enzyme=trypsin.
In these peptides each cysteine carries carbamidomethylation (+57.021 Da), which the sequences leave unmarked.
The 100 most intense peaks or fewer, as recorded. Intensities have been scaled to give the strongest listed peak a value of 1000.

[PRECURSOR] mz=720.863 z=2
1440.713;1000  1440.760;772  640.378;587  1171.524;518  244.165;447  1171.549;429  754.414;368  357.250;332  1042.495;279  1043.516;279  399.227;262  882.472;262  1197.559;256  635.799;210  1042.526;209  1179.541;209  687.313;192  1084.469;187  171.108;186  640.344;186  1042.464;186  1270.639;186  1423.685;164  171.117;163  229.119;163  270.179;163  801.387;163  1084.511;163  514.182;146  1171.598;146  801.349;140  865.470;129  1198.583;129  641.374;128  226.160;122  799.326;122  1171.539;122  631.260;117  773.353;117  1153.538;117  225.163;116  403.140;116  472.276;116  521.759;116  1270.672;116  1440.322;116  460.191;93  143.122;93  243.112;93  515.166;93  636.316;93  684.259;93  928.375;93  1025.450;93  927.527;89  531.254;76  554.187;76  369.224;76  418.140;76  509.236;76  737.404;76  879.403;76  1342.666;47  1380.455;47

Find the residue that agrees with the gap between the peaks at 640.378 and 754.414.
The difference is 114.036, which corresponds to asparagine (N), residue mass 114.043.

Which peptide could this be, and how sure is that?
- VAVECQNPADLPK (99%)

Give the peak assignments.
244.165 (y2); 270.179 (b3); 357.250 (y3); 399.227 (b4); 403.140 (int CQN); 418.140 (int ECQ); 472.276 (y4); 521.759 (y9^2); 635.799 (y11^2); 640.378 (y6); 687.313 (b6); 754.414 (y7); 801.349 (b7); 882.472 (y8); 1042.495 (y9); 1084.469 (b10); 1153.538 (y10-18); 1171.539 (y10); 1179.541 (b11-18); 1197.559 (b11); 1440.713 (precursor)